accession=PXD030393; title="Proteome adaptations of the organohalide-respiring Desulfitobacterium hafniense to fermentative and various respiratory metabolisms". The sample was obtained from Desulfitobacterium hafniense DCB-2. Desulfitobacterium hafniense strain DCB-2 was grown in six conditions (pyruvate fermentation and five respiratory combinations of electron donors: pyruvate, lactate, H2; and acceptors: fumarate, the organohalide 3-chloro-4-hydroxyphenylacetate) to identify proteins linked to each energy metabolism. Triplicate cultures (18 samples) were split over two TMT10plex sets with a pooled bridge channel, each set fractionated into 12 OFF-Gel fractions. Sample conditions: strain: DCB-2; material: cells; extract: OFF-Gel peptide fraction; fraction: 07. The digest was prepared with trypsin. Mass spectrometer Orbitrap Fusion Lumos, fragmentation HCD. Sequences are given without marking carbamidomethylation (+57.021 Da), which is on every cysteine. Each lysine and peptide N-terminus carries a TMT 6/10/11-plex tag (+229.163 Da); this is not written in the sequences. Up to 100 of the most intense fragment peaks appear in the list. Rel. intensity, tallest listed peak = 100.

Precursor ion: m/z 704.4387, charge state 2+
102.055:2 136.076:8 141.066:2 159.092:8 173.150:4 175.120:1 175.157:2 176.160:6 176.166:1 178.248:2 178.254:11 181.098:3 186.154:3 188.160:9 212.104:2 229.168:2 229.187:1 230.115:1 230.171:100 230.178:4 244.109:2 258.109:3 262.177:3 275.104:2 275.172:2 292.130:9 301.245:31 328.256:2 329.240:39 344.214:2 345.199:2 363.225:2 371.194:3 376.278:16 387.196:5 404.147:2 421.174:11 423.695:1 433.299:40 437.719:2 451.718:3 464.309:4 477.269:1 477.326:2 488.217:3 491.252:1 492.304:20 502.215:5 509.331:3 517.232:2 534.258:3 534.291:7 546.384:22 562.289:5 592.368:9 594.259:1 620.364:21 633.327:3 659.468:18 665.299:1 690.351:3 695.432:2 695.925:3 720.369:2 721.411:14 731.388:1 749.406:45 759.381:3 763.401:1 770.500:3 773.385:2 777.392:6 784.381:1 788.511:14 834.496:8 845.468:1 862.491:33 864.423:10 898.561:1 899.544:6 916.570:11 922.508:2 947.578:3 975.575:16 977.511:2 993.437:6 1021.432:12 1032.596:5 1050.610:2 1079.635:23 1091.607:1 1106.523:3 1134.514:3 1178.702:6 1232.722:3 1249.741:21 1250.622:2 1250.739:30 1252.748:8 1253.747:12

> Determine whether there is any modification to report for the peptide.
No modifications to list.

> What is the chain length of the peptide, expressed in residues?
Residue count: 8.

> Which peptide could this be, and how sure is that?
VYQELIGK
P(correct): 0.99

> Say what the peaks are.
- 376.278: y1
- 433.299: y2
- 546.384: y3
- 659.468: y4
- 788.511: y5
- 916.570: y6
- 1079.635: y7
- 329.240: b1
- 492.304: b2
- 620.364: b3
- 749.406: b4
- 862.491: b5
- 975.575: b6
- 1032.596: b7
- 770.500: y5-18
- 898.561: y6-18
- 899.544: y6-17
- 845.468: b5-17
- 301.245: a1
- 464.309: a2
- 592.368: a3
- 721.411: a4
- 834.496: a5
- 947.578: a6
- 695.432: p-18^2+
- 695.925: p-17^2+
- 230.115: int. QE-28
- 258.109: int. QE
- 292.130: int. YQ
- 371.194: int. QEL
- 421.174: int. YQE
- 534.258: int. YQEL
- 102.055: imm(E)
- 136.076: imm(Y)
- 230.171: tag ion

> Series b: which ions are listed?
b1, b2, b3, b4, b5, b6 and b7.